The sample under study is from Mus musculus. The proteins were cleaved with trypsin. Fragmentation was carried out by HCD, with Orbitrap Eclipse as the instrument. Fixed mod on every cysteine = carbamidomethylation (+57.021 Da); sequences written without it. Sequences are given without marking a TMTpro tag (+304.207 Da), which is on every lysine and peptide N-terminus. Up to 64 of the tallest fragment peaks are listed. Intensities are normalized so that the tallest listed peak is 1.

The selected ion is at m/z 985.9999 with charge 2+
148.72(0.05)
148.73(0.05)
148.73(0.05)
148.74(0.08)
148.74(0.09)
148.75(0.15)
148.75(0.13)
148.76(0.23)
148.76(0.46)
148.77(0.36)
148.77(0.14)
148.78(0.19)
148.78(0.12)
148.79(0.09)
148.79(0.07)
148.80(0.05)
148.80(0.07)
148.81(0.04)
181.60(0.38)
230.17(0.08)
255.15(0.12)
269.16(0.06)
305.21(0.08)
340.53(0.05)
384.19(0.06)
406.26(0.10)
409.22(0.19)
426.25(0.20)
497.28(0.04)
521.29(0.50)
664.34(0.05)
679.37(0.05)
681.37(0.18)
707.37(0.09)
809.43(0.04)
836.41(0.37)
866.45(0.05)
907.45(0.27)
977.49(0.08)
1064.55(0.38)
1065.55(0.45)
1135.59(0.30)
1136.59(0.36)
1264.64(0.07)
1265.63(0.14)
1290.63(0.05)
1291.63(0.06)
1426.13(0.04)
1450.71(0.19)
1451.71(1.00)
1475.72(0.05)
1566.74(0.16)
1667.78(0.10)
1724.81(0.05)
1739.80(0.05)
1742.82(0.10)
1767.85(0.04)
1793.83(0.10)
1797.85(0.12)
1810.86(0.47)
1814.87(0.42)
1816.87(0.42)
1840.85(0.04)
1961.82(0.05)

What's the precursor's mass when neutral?
Take the m/z, subtract 1.00728, multiply what remains by 2, and you get 1969.985 Da.

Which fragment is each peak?
| m/z | ion |
|---|---|
| 426.25 | y4 |
| 497.28 | y5 |
| 681.37 | y7 |
| 809.43 | y8 |
| 866.45 | y9 |
| 1064.55 | y11 |
| 1135.59 | y12 |
| 1264.64 | y13 |
| 1450.71 | y14 |
| 406.26 | b1 |
| 521.29 | b2 |
| 707.37 | b3 |
| 836.41 | b4 |
| 907.45 | b5 |
| 1290.63 | b9 |
| 255.15 | y2-NH3 |
| 409.22 | y4-NH3 |
| 664.34 | y7-NH3 |
| 679.37 | a3 |
| 977.49 | p-NH3(2+) |
| 384.19 | internal PTGQ |
| 305.21 | whole tag |
| 1065.55 | y11 iso1 |
| 1136.59 | y12 iso1 |
| 1291.63 | b9 iso1 |

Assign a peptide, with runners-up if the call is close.
  TDWEAPTGQPSAPGPR, 99%

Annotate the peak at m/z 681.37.
mz=681.37; ion=y7; description=the last 7 residues (PSAPGPR), charge 1+

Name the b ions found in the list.
b1, b2, b3, b4, b5 and b9.

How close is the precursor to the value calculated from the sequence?
Error +1.7 ppm vs. calculated m/z 985.9982.

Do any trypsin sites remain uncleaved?
None.